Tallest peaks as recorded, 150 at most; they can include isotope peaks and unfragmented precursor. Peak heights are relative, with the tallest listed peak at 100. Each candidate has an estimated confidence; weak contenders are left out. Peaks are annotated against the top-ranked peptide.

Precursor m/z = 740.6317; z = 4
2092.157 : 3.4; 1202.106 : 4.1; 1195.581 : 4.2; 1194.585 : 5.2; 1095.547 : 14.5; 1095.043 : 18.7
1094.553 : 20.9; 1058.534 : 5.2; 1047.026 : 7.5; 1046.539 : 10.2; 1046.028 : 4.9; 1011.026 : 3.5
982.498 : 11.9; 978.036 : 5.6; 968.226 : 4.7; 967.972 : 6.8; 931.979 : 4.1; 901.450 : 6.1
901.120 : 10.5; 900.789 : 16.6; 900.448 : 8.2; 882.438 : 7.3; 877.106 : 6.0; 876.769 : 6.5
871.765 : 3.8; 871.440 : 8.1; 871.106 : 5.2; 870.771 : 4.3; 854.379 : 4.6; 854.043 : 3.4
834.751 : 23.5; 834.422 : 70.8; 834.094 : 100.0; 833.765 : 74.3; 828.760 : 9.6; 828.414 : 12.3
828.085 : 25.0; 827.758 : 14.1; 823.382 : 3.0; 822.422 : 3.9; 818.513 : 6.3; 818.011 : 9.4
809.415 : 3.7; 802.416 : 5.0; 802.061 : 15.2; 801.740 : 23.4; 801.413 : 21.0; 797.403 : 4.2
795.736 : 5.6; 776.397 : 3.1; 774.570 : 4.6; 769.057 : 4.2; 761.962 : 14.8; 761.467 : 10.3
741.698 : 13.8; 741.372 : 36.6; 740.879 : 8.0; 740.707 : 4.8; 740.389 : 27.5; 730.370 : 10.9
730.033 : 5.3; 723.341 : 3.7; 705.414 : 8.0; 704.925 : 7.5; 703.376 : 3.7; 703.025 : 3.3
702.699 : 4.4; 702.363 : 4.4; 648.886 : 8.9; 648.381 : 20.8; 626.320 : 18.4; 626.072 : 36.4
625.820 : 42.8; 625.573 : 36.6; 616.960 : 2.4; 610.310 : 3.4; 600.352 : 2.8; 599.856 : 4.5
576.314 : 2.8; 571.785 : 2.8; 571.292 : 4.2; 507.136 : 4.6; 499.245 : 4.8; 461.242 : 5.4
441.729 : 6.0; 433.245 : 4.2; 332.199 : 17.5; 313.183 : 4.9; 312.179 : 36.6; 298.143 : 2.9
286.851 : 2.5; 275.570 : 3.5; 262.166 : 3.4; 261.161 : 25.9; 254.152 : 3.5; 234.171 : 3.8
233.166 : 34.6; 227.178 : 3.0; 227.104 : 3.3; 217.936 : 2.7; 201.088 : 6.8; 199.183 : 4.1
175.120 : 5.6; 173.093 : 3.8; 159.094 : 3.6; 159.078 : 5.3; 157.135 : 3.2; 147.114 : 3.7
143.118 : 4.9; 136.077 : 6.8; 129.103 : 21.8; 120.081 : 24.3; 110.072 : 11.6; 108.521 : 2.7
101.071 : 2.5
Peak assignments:
  175.120 y1 +R
  312.179 y2 +H
  441.729 y7²⁺
  499.245 y8²⁺ +D
  967.972 y17²⁺
  702.363 y19³⁺ +GL
  769.057 y21³⁺ +AE
  801.413 y22³⁺ +P
  833.765 y23³⁺ +P
  876.769 y24³⁺ +E
  900.448 y25³⁺ +A
  261.161 b2 +FL
  332.199 b3 +A
  461.242 b4 +E
  233.166 a2
  433.245 a4
  298.143 internal AEP
  110.072 immonium H
  120.081 immonium F
  159.094 immonium W
  234.171 a2 13C
  262.166 b2 13C
  313.183 y2 13C
  702.699 y19³⁺ 13C
  801.740 y22³⁺ 13C
  834.094 y23³⁺ 13C
  834.422 y23³⁺ 13C2
  834.751 y23³⁺ 13C3
  877.106 y24³⁺ 13C
  900.789 y25³⁺ 13C
  901.120 y25³⁺ 13C2
  901.450 y25³⁺ 13C3
Peptide call: FLAEPPAEGLAAWAGRLPDDALDRDHR
Conf.: fairly high, 90%
Modified residues: none
Mass error: +8.1 ppm
Bond coverage: 11 of 26
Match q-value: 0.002
Protein match: diguanylate cyclase (C3Y92_00950, A0A4P6HFF3)
Precursor neutral mass: 2958.498 Da

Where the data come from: Recorded for this sample: material: cells; genotype: wild type; treatment: electron donor: methanol; dose: 20 mM; medium: sulfate basal medium with cobalt and vitamin B12; time: mid-exponential phase. Proteins were cut into peptides with trypsin. The measurements used Orbitrap Exploris 480 as the mass spectrometer and HCD for fragmentation.